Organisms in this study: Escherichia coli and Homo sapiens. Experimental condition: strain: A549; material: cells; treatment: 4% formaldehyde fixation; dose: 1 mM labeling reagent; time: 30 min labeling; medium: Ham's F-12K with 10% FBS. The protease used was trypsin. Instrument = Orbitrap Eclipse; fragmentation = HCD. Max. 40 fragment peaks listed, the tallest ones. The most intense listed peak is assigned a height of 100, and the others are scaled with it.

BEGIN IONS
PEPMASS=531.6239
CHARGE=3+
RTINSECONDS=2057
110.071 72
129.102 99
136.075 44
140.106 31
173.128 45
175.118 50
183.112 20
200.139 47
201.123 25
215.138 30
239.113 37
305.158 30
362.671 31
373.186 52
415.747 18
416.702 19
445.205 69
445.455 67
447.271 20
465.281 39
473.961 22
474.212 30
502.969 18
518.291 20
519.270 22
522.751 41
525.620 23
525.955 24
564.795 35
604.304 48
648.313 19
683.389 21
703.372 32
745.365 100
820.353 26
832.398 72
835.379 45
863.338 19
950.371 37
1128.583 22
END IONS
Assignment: HTIIPAKSPEK[Propionyl]C[Carbamidomethyl]R
Certainty: 0.90
Modified residues: propionylation on K11 and carbamidomethylation on C12
Chemical formula: C69H117N21O20S
Calculated mass: 1591.8504 Da
Precursor error: -0.4 ppm
Explained intensity: 46%
Bond coverage: 7 of 12
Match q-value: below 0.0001
From protein: Myoferlin (MYOF, Q9NZM1)
Protein positions: 1908-1920
Taxon: Homo sapiens
Peak assignments: 110.071 (Imm-H), 175.118 (y1), 200.139 (AK internal), 215.138 (TI internal), 239.113 (b2), 373.186 (y5++), 415.747 (b8-H2O++), 416.702 (y6++), 447.271 (b4-H2O), 465.281 (b4), 519.270 (y3), 525.620 (p-H2O+++), 525.955 (p-H2O+++ 13C), 564.795 (y9++), 648.313 (y4), 745.365 (y5), 832.398 (y6), 1128.583 (y9)